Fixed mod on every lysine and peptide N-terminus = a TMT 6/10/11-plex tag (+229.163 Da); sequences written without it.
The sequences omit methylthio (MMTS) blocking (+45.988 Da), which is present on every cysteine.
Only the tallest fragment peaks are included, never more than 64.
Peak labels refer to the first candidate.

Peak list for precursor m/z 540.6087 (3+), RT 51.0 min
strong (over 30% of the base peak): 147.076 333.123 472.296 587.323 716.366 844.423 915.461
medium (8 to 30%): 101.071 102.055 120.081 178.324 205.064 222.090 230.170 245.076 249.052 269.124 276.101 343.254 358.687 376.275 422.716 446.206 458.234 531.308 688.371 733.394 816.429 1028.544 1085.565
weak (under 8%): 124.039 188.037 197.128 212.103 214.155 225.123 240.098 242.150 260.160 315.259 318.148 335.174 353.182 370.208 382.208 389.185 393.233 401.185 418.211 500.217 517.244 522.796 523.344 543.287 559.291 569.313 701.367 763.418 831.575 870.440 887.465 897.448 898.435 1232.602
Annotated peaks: 587.323 = b3; 716.366 = b4; 915.461 = b6; 844.423 = b5; 147.076 = y1; 472.296 = b2; 333.123 = internal-GM[Oxidation]Q; 343.254 = b1; 230.170 = cleaved tag; 101.071 = imm. Q; 102.055 = imm. E; 446.206 = internal-LGM[Oxidation]Q; 1028.544 = b7; 205.064 = internal-GM[Oxidation]; 688.371 = a4; 1085.565 = b8; 816.429 = a5; 276.101 = internal-M[Oxidation]Q; 245.076 = internal-ED; 887.465 = a6; 242.150 = y2-H2O; 389.185 = internal-M[Oxidation]QL; 318.148 = internal-LGM[Oxidation]; 898.435 = b6-NH3; 569.313 = b3-H2O; 315.259 = a1; 517.244 = y4-H2O; 260.160 = y2; 370.208 = y3-H2O; 897.448 = b6-H2O; 1232.602 = b9
Likeliest peptide: IEDEQALGM[Oxidation]QLQ
Probability: 99%
Molecular formula: C65[13C]4H115N16[15N]O25S | Monoisotopic mass: 1618.8075 Da | Mass error: -2.0 ppm | Neutral mass: 1618.804 Da | Specificity: one end was not made by the enzyme | Residues whose order the peaks leave open: none

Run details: The sample was obtained from Mus musculus. Experimental condition: strain: C57BL/6J; material: quadriceps muscle; extract: TiO2 phosphopeptide enrichment (acetyl-lysine flow-through); sex: female; mixed groups: young, aged, aged + Corylin, pooled reference. Digestion was done with trypsin. Instrument for these spectra: Orbitrap Fusion Lumos.